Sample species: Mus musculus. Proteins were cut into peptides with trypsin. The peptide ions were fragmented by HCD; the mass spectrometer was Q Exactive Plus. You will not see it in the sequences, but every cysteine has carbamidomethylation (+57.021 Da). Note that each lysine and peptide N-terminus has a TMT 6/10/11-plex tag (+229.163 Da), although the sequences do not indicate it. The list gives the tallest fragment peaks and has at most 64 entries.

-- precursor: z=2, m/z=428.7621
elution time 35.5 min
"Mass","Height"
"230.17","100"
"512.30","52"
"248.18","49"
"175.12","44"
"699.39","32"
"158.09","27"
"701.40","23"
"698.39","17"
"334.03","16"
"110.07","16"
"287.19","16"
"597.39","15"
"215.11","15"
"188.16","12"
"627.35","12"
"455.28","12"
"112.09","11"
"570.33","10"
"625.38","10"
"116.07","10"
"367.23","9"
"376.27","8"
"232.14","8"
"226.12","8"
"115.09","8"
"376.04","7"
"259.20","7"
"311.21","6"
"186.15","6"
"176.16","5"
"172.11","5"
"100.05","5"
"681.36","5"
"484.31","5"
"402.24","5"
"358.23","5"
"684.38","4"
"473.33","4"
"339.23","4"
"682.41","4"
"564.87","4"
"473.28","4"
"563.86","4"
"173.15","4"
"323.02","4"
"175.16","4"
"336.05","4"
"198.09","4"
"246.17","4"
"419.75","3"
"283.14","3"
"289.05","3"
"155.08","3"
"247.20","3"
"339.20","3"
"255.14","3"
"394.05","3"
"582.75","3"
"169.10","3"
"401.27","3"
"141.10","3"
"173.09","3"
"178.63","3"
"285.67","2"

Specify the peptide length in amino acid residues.
Peptide length = 7 residues.

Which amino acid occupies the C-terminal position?
R (arginine).

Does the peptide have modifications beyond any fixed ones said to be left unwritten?
No reportable modification.

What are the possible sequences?
1. GPAGIGR, 98%

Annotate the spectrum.
175.12 y_1
232.14 y_2
402.24 y_4
473.28 y_5
570.33 y_6
285.67 y_6++
287.19 b_1
455.28 b_3
512.30 b_4
625.38 b_5
682.41 b_6
158.09 y_1-NH3
215.11 y_2-NH3
259.20 a_1
484.31 a_4
597.39 a_5
419.75 precursor-H2O++
226.12 internal-PAG
339.20 internal-PAGI
112.09 immonium R-NH3
230.17 intact tag

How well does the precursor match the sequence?
The calculated m/z comes out at 428.7637, for an error of -3.8 ppm.

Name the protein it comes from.
Mitochondrial inner membrane m-AAA protease component AFG3L2 (Afg3l2, Q8JZQ2), residues 273 to 279 (shared; other genes: 1).